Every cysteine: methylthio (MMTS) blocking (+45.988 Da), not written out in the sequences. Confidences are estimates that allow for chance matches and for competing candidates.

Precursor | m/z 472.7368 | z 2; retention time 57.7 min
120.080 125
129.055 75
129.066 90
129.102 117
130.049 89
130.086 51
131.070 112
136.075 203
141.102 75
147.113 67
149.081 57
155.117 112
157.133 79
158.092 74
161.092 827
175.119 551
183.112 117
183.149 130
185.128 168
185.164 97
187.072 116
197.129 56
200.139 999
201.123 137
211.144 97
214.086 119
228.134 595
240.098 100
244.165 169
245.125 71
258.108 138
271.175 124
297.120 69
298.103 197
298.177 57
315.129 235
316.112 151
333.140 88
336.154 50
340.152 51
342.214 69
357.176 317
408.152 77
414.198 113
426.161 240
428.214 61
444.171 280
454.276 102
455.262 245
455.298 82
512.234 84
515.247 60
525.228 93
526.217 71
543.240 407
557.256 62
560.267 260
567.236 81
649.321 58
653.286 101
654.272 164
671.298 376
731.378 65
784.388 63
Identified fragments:
161.092	y2
228.134	b2
357.176	b3
414.198	b4
543.240	b5
671.298	b6
784.388	b7
340.152	b3-NH3
525.228	b5-H2O
526.217	b5-NH3
653.286	b6-H2O
654.272	b6-NH3
200.139	a2
515.247	a5
157.133	internal-IA-CO
185.128	internal-IA
187.072	internal-EG
240.098	internal-EQ-H2O
258.108	internal-EQ
297.120	internal-GEQ-H2O
298.103	internal-EGE-H2O
315.129	internal-GEQ
316.112	internal-EGE
428.214	internal-GEQI
444.171	internal-EGEQ
Sequence: NIEGEQIAA (very high)
PTMs: none
Molecular formula: C39H65N11O16
Theoretical neutral mass: 943.4611 Da
Explained intensity: 56%
Bonds covered: 6 of 8
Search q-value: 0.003
Neutral mass: 943.459 Da
Specificity: one end was not made by the enzyme
Residues the ladder does not order: N1-I2

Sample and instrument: Sample: Marchantia polymorpha. Proteolysis was carried out with trypsin. These are HCD spectra acquired on Orbitrap Exploris 480.